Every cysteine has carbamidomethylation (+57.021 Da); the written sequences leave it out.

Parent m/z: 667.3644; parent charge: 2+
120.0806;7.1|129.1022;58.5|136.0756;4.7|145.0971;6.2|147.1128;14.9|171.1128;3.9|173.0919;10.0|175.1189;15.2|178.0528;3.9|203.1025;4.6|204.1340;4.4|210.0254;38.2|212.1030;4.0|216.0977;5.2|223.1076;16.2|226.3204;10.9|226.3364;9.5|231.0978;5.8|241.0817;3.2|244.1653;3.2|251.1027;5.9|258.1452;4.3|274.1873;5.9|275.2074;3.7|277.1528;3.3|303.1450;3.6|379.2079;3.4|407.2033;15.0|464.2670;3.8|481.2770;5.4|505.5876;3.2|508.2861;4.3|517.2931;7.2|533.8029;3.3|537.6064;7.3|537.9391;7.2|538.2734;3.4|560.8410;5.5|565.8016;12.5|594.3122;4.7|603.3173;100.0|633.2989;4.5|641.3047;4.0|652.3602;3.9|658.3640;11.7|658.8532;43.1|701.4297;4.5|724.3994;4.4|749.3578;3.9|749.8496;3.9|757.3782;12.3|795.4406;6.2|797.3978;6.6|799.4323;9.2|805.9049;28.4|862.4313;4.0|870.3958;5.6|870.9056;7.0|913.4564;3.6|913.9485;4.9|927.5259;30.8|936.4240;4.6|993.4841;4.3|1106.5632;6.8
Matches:
1) SYRPELIRDGK: 99%
PTMs: none | Chemical formula: C58H96N18O18 | Monoisotopic mass: 1332.7150 Da | Error: -0.6 ppm | Share of listed intensity explained: 38% | Bonds covered: 6 of 10 | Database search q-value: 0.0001 | Measured neutral mass: 1332.714 Da
What each peak is:
147.11	y1+
204.13	y2+
701.43	y6+
927.53	y8+
464.27	y8++
251.10	b2+
407.20	b3+
633.30	b5+
508.29	b8++
565.80	b9++
594.31	b10++
129.10	y1-H2O+
533.80	y9-NH3++
223.11	a2+
379.21	a3+
658.36	parent-H2O++
658.85	parent-NH3++
724.40	internal PELIRD
136.08	Y immonium

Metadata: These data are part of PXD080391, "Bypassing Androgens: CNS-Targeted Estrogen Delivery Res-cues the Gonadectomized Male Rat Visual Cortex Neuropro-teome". The sample was prepared from Rattus norvegicus. Conditions of this sample: strain: Brown Norway; material: visual cortex. enzyme=trypsin. The instrument was Orbitrap Exploris 480.